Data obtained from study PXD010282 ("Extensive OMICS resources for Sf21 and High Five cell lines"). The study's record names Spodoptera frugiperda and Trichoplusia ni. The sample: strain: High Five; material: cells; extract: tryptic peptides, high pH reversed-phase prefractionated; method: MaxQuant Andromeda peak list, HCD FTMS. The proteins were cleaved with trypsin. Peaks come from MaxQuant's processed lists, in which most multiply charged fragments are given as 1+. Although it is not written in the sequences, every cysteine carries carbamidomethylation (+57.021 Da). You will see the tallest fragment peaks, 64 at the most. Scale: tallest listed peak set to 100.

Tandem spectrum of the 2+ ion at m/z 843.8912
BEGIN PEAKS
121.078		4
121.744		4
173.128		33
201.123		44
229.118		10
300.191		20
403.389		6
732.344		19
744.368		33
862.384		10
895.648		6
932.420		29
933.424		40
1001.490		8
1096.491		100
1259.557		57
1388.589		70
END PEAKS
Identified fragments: a(2) 173.128 | b(2) 201.123 | b(3) 300.191 | y(5) 732.344 | y(7) 932.420
Peptide matches: {"SLVEYYAEHEQYR": "leaning, 80%", "SIVEYYAEHEQYR": "doubtful, 10%"}
The I/L forms fit the peaks equally well.
Observed mass: 1685.768 Da